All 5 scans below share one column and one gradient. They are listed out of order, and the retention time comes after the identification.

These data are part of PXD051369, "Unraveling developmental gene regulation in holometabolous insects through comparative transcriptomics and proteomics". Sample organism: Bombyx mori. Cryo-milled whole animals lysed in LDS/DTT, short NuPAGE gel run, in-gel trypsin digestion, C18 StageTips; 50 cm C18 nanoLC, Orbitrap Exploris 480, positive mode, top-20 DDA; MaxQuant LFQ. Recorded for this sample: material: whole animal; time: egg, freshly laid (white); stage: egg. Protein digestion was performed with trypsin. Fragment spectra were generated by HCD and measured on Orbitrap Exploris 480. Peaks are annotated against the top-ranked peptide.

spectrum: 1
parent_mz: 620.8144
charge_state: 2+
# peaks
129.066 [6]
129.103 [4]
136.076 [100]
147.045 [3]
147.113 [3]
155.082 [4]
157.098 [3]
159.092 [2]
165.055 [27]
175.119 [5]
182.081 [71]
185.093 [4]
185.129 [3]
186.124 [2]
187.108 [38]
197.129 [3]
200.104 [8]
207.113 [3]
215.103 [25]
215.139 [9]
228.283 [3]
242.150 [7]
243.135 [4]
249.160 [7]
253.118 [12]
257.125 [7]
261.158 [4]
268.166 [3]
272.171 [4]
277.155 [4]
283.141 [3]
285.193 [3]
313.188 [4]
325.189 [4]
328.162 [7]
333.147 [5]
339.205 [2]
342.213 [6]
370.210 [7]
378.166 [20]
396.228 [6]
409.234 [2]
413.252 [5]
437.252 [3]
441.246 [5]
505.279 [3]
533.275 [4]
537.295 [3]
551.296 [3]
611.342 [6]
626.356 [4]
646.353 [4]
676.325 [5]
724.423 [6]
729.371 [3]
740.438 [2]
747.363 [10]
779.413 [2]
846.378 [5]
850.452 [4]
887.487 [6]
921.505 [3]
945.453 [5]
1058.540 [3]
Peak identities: [(182.081, "y1 +Y"), (253.118, "y2 +A"), (215.103, "b2 +DV"), (378.166, "b3 +Y"), (676.325, "b7"), (747.363, "b8 +A"), (187.108, "a2"), (129.066, "GA internal"), (185.129, "AL internal"), (200.104, "AGA internal"), (242.150, "LGA internal"), (249.160, "YL-CO internal"), (257.125, "GAGA internal"), (277.155, "YL internal"), (313.188, "AGAL internal"), (136.076, "Y immonium")]
Candidate: DVYLGAGALAGAY
Reliability: 99%
Elution time: 103.5 minutes

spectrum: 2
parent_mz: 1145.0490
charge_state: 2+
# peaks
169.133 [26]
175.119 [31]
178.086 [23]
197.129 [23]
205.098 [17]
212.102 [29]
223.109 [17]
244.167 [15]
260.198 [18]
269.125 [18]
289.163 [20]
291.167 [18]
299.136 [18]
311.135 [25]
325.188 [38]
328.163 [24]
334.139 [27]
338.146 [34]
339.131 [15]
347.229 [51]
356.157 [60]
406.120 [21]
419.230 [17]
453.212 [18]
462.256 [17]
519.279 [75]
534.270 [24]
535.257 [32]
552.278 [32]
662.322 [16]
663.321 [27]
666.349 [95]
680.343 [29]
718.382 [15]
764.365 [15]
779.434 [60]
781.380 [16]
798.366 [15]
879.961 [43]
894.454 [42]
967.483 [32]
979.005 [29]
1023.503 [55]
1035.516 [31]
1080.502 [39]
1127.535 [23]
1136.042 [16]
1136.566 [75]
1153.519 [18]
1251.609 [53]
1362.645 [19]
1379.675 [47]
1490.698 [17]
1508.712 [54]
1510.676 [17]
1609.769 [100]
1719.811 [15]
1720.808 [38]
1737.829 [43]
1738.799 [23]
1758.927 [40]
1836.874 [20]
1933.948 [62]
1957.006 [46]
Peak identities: [(260.198, "y2 +LK"), (347.229, "y3 +S"), (462.256, "y4 +D"), (519.279, "y5 +G"), (666.349, "y6 +F"), (779.434, "y7 +I"), (894.454, "y8 +D"), (1023.503, "y9 +E"), (1136.566, "y10 +I"), (1251.609, "y11 +D"), (1379.675, "y12 +Q"), (1508.712, "y13 +E"), (1609.769, "y14 +T"), (1737.829, "y15 +Q"), (1836.874, "y16 +V"), (1933.948, "y17 +P"), (967.483, "y17^2"), (269.125, "b3 +GPN"), (356.157, "b4 +S"), (453.212, "b5 +P"), (552.278, "b6 +V"), (680.343, "b7 +Q"), (781.380, "b8 +T"), (1153.519, "b11 +EQD"), (1510.676, "b14 +IED"), (1362.645, "y12-NH3"), (1490.698, "y13-H2O"), (1719.811, "y15-H2O"), (1720.808, "y15-NH3"), (338.146, "b4-H2O"), (339.131, "b4-NH3"), (534.270, "b6-H2O"), (535.257, "b6-NH3"), (662.322, "b7-H2O"), (663.321, "b7-NH3"), (764.365, "b8-NH3"), (328.163, "a4"), (1136.042, "precursor-H2O^2"), (169.133, "PV-CO internal"), (197.129, "PV internal"), (205.098, "FG internal"), (212.102, "PN internal"), (299.136, "PNS internal"), (325.188, "PVQ internal")]
Candidate: GPNSPVQTEQDIEDIFGDSLK
Reliability: 99%
Elution time: 109.4 minutes

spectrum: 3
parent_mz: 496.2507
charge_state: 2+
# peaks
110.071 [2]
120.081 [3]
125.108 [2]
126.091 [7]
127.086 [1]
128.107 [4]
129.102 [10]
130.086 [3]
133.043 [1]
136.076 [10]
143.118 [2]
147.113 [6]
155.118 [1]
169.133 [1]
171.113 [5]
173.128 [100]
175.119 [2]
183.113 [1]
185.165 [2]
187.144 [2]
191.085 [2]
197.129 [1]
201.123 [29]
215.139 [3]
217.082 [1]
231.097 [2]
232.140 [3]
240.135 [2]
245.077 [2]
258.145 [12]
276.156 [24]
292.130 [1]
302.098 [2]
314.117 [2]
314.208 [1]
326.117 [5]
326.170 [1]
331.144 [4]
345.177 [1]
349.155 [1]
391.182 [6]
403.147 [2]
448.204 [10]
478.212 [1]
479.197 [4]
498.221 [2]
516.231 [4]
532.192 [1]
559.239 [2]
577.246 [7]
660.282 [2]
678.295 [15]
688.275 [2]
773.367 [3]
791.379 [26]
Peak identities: [(147.113, "y1 +K"), (276.156, "y2 +E"), (391.182, "y3 +N(+0.98)"), (448.204, "y4 +G"), (577.246, "y5 +E"), (678.295, "y6 +T"), (791.379, "y7 +L"), (201.123, "b2 +TV"), (314.208, "b3 +L"), (129.102, "y1-H2O"), (130.086, "y1-NH3"), (258.145, "y2-H2O"), (559.239, "y5-H2O"), (660.282, "y6-H2O"), (773.367, "y7-H2O"), (183.113, "b2-H2O"), (173.128, "a2"), (187.144, "LT-CO internal"), (197.129, "LT-H2O internal"), (215.139, "LT internal"), (217.082, "N(+0.98)E-CO internal"), (231.097, "TE internal"), (245.077, "N(+0.98)E internal"), (302.098, "EGN(+0.98) internal"), (403.147, "TEGN(+0.98) internal")]
Candidate: TVLTEGN(+0.98)EK
Reliability: 99%
Elution time: 32.9 minutes

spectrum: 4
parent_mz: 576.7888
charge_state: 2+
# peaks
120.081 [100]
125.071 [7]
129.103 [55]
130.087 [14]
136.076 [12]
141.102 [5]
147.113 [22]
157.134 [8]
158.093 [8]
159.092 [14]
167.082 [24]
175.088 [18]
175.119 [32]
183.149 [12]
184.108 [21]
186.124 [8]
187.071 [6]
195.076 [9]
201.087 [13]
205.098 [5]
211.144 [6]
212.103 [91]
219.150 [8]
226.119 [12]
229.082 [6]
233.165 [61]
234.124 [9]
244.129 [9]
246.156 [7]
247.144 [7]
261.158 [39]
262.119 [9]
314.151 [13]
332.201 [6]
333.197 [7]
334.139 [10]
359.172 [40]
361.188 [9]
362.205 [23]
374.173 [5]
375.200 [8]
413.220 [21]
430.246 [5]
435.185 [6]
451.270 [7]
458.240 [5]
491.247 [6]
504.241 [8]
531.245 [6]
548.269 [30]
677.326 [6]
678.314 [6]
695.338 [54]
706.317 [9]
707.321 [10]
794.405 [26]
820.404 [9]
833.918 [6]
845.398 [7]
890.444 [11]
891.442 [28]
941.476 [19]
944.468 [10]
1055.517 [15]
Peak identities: [(147.113, "y1 +K"), (261.158, "y2 +N"), (362.205, "y3 +T"), (491.247, "y4 +E"), (548.269, "y5 +G"), (695.338, "y6 +F"), (794.405, "y7 +V"), (941.476, "y8 +F"), (1055.517, "y9 +N"), (212.103, "b2 +PN"), (359.172, "b3 +F"), (458.240, "b4 +V"), (129.103, "y1-H2O"), (130.087, "y1-NH3"), (244.129, "y2-NH3"), (531.245, "y5-NH3"), (677.326, "y6-H2O"), (678.314, "y6-NH3"), (195.076, "b2-NH3"), (184.108, "a2"), (430.246, "a4"), (187.071, "GE internal"), (205.098, "FG internal"), (219.150, "FV-CO internal"), (234.124, "NF-CO internal"), (247.144, "FV internal"), (262.119, "NF internal"), (334.139, "FGE internal"), (361.188, "NFV internal"), (435.185, "FGET internal"), (120.081, "F immonium")]
Candidate: PNFVFGETNK
Reliability: 99%
Elution time: 79.6 minutes

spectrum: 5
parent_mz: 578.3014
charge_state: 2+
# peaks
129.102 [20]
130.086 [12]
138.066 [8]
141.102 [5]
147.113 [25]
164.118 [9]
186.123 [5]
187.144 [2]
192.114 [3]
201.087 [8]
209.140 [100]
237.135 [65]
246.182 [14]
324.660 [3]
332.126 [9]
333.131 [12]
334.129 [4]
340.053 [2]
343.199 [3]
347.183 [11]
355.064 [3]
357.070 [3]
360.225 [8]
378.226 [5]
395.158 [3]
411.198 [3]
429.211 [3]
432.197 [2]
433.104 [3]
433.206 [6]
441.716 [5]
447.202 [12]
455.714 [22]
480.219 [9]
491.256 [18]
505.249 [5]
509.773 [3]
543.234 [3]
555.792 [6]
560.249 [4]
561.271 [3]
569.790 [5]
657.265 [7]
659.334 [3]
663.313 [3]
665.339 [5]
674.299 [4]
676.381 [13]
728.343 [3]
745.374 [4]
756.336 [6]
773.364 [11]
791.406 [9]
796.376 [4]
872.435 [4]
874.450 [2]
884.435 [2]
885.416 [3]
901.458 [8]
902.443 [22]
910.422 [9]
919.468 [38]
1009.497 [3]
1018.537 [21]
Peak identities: [(147.113, "y1 +K"), (246.182, "y2 +V"), (360.225, "y3 +N"), (676.381, "y5 +K(+57.02)M"), (791.406, "y6 +D"), (919.468, "y7 +Q"), (1018.537, "y8 +V"), (509.773, "y8^2"), (237.135, "b2 +HV"), (480.219, "b4 +QD"), (665.339, "b5 +K(+57.02)"), (796.376, "b6 +M"), (910.422, "b7 +N"), (455.714, "b7^2"), (1009.497, "b8 +V"), (505.249, "b8^2"), (129.102, "y1-H2O"), (130.086, "y1-NH3"), (343.199, "y3-NH3"), (901.458, "y7-H2O"), (902.443, "y7-NH3"), (347.183, "b3-H2O"), (324.660, "b5-NH3^2"), (447.202, "b7-NH3^2"), (209.140, "a2"), (569.790, "precursor-NH3^2"), (429.211, "QDK(+57.02) internal"), (560.249, "QDK(+57.02)M internal")]
Candidate: HVQDK(+57.02)MNVK
Reliability: 90%
Elution time: 19.0 minutes